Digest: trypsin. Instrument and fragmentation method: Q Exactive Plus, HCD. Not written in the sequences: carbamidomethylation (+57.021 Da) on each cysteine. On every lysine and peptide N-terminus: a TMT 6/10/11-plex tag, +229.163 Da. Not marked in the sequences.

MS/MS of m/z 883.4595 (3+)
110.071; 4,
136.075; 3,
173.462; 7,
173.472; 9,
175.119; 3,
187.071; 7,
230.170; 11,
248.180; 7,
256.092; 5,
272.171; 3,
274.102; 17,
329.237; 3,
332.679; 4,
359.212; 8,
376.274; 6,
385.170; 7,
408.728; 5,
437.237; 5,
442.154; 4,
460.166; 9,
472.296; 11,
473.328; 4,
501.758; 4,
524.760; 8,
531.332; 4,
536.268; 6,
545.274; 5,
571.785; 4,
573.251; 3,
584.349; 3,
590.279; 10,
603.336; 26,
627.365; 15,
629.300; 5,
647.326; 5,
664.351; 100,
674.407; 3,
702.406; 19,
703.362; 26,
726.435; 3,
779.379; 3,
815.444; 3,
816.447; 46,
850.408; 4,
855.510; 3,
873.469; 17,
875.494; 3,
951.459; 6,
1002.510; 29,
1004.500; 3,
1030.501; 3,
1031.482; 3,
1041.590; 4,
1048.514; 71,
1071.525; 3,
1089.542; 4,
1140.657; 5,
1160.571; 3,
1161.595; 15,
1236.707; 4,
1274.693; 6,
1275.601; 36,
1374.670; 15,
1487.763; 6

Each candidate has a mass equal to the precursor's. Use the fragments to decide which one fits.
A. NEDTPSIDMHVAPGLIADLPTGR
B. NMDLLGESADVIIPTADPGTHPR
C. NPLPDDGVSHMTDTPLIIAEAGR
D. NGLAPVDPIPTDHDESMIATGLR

B: NMDLLGESADVIIPTADPGTHPR.

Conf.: 0.90
Labelled peaks:
imm H: 110.07
y1: 175.12
internal GE: 187.07
intact tag: 230.17
internal GES-H2O: 256.09
y2: 272.17
internal GES: 274.10
y6++: 332.68
internal PTAD: 385.17
y10++: 524.76
b3-NH3: 573.25
b3: 590.28
y6-NH3: 647.33
y6: 664.35
b4: 703.36
y7: 779.38
b5: 816.45
y8: 850.41
b6: 873.47
y9: 951.46
b7: 1002.51
y10-H2O: 1030.50
y10-NH3: 1031.48
y10: 1048.51
b8-H2O: 1071.53
b8: 1089.54
b9: 1160.57
y11: 1161.60
y12: 1274.69
b10: 1275.60
b11: 1374.67
b12: 1487.76